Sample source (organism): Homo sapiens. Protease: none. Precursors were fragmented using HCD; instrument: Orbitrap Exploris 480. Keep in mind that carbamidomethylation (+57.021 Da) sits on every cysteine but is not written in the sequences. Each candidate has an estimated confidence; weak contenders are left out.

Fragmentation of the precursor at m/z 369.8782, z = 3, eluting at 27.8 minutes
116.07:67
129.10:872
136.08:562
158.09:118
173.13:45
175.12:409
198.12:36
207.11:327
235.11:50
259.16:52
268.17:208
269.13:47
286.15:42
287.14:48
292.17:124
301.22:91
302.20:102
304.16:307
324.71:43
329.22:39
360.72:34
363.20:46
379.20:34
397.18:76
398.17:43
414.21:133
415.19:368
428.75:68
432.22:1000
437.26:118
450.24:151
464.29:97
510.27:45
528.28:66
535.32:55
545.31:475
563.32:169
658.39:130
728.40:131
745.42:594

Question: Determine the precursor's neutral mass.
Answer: 1106.613 Da, the result of (m/z minus 1.00728) times 3.

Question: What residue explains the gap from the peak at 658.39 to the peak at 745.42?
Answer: Gap 87.03: serine (S), residue mass 87.03.

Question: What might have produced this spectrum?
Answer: AYKSILQER
Confidence: near certain, 99%

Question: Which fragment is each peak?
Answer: 175.12 [y1]; 304.16 [y2]; 432.22 [y3]; 545.31 [y4]; 658.39 [y5]; 745.42 [y6]; 437.26 [y7++]; 235.11 [b2]; 363.20 [b3]; 450.24 [b4]; 563.32 [b5]; 158.09 [y1-NH3]; 286.15 [y2-H2O]; 287.14 [y2-NH3]; 414.21 [y3-H2O]; 415.19 [y3-NH3]; 528.28 [y4-NH3]; 728.40 [y6-NH3]; 428.75 [y7-NH3++]; 207.11 [a2]; 535.32 [a5]; 292.17 [YK internal]; 329.22 [KSI internal]; 379.20 [YKS internal]; 136.08 [Y immonium]

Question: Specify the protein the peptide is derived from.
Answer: X-ray repair cross-complementing protein 5 (XRCC5, P13010), residues 263 to 271.

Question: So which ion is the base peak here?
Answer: The ion at m/z 432.22 is y3, corresponding to the last 3 residues (QER), charge 1+.

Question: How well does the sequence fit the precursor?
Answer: Against the calculated m/z of 369.8767, the error is +3.9 ppm.